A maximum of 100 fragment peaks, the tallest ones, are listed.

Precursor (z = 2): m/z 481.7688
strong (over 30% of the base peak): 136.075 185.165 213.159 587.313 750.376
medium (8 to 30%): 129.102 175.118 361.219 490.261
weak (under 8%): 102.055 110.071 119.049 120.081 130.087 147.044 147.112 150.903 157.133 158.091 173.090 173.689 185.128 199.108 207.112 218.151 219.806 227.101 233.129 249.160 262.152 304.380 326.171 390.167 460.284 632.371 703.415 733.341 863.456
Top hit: VIYPEVSR, probability 99%
Formula: C44H71N11O13
Calculated monoisotopic mass: 961.5233 Da
Intensity explained: 84%
Bonds covered: 7 of 7
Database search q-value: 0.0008
Order taken from the database: none
Annotation: 102.055 (Imm-E); 136.075 (Imm-Y); 158.091 (y1-NH3); 175.118 (y1); 185.165 (a2); 199.108 (int PE-CO); 213.159 (b2); 227.101 (int PE); 262.152 (y2); 326.171 (int PEV); 361.219 (y3); 390.167 (int YPE); 490.261 (y4); 587.313 (y5); 750.376 (y6); 863.456 (y7)

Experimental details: The sample was taken from Prorocentrum donghaiense. Experimental condition: material: cells (field phytoplankton); setting: coastal sea, dinoflagellate bloom area; extract: tryptic peptides, high-pH reversed-phase fraction. Enzyme: trypsin. Data were collected with HCD fragmentation on Q Exactive HF.